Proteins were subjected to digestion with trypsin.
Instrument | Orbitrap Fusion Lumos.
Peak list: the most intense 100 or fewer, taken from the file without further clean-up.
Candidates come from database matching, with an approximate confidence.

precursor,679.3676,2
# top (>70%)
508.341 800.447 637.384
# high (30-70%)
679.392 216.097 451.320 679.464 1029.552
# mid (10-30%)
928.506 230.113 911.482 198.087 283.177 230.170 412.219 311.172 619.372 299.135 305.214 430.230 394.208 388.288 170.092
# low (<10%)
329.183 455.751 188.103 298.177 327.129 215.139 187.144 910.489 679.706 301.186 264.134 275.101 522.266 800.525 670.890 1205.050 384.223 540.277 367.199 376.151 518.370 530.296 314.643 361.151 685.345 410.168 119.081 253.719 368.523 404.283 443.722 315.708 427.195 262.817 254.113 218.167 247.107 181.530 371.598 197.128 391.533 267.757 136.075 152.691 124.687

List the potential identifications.
GGTLTQYEGK[TMTpro] (99%)

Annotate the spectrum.
451.320 [y1] | 508.341 [y2] | 637.384 [y3] | 800.447 [y4] | 928.506 [y5] | 1029.552 [y6] | 216.097 [b3] | 329.183 [b4] | 430.230 [b5] | 619.372 [y3-H2O] | 910.489 [y5-H2O] | 911.482 [y5-NH3] | 455.751 [y5-H2O 2+] | 198.087 [b3-H2O] | 311.172 [b4-H2O] | 412.219 [b5-H2O] | 540.277 [b6-H2O] | 188.103 [a3] | 301.186 [a4] | 187.144 [int TL-CO] | 197.128 [int TL-H2O] | 215.139 [int TL] | 230.113 [int TQ] | 136.075 [imm. Y] | 305.214 [intact tag]

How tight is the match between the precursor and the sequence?
-0.2 ppm, based on a calculated m/z of 679.3678.